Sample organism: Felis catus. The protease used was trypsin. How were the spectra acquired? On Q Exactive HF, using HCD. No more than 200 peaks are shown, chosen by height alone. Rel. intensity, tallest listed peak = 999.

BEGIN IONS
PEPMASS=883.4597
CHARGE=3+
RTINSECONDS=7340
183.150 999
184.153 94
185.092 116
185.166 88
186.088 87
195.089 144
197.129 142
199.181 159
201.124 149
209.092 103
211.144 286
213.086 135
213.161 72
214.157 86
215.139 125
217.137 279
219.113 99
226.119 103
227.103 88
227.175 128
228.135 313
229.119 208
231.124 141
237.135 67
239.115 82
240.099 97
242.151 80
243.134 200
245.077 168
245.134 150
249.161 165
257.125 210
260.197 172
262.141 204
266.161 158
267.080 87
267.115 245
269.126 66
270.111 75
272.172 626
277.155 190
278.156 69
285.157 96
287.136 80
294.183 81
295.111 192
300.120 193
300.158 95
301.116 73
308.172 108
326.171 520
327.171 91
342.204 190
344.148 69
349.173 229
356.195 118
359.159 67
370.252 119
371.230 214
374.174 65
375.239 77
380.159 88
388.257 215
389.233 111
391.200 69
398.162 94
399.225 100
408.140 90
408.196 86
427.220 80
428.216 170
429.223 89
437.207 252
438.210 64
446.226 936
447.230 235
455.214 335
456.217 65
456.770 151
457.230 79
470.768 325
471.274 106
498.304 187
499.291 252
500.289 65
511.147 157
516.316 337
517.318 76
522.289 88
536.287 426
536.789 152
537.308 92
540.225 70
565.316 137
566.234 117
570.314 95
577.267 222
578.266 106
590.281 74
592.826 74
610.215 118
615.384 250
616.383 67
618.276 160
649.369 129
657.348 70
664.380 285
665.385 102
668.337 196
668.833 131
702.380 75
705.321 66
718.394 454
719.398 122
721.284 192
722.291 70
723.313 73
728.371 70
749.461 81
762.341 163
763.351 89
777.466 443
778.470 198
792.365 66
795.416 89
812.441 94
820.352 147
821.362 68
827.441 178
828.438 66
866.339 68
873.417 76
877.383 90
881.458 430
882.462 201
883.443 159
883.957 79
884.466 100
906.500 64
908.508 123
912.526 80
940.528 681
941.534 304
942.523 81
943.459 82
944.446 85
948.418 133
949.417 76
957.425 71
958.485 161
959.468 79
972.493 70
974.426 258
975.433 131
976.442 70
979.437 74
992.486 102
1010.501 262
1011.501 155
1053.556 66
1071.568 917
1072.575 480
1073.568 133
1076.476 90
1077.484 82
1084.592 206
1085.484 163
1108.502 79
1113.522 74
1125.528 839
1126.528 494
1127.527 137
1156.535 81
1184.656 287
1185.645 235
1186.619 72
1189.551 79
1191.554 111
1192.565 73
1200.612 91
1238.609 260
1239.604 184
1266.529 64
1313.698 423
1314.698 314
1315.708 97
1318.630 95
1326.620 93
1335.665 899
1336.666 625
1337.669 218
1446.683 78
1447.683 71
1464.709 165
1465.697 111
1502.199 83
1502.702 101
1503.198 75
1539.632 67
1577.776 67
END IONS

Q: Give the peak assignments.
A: 260.197 = y2; 388.257 = y3; 516.316 = y4; 615.384 = y5; 718.394 = y6; 881.458 = y7; 1010.501 = y8; 1125.528 = y9; 1238.609 = y10; 1335.665 = y11; 668.337 = y11²⁺; 1464.709 = y12; 266.161 = b2; 565.316 = b5; 664.380 = b6; 777.466 = b7; 389.233 = b7²⁺; 940.528 = b8; 470.768 = b8²⁺; 1071.568 = b9; 536.287 = b9²⁺; 1184.656 = b10; 592.826 = b10²⁺; 1313.698 = b11; 657.348 = b11²⁺; 371.230 = y3-NH3; 498.304 = y4-H2O; 499.291 = y4-NH3; 992.486 = y8-H2O; 1108.502 = y9-NH3; 1318.630 = y11-NH3; 1053.556 = b9-H2O; 183.150 = internal-PI-CO; 185.166 = internal-VI-CO; 195.089 = internal-HG; 201.124 = internal-EV-CO; 209.092 = internal-EP-H2O; 211.144 = internal-PI; 213.161 = internal-VI; 214.157 = internal-QL-CO; 215.139 = internal-LE-CO; 217.137 = internal-MI-CO; 227.103 = internal-EP; 228.135 = internal-VQ; 229.119 = internal-EV; 242.151 = internal-QL; 243.134 = internal-LE; 245.077 = internal-DE; 245.134 = internal-MI; 249.161 = internal-IY-CO; 257.125 = internal-QQ; 267.080 = internal-YC; 267.115 = internal-YM-CO; 277.155 = internal-IY; 295.111 = internal-YM; 300.158 = internal-GLE; 308.172 = internal-HGL; 326.171 = internal-PID; 342.204 = internal-LEV; 356.195 = internal-VQQ; 374.174 = internal-MIE; 399.225 = internal-GLEV; 408.140 = internal-DEY; 408.196 = internal-IYM; 455.214 = internal-EPID; 511.147 = internal-DEYC; 618.276 = internal-PIDEY; 721.284 = internal-PIDEYC; 184.153 = internal-PI-CO M+1; 278.156 = internal-IY M+1; 456.217 = internal-EPID M+1; 471.274 = b8²⁺ M+1; 517.318 = y4 M+1; 536.789 = b9²⁺ M+1; 616.383 = y5 M+1; 665.385 = b6 M+1; 668.833 = y11²⁺ M+1; 719.398 = y6 M+1; 722.291 = internal-PIDEYC M+1; 778.470 = b7 M+1; 882.462 = y7 M+1; 941.534 = b8 M+1; 1011.501 = y8 M+1; 1072.575 = b9 M+1; 1126.528 = y9 M+1; 1127.527 = y9 M+2; 1239.604 = y10 M+1; 1314.698 = b11 M+1; 1315.708 = b11 M+2; 1336.666 = y11 M+1; 1337.669 = y11 M+2

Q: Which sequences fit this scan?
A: {"KHGLEVIYMIEPIDEYCVQQLK": "firm"}

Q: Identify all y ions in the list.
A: y2, y3, y4, y5, y6, y7, y8, y9, y10, y11 and y12.

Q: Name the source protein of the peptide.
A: Heat shock protein 90 alpha family class A member 1 (HSP90AA1, A0ABI7XXT9), residues 569 to 590.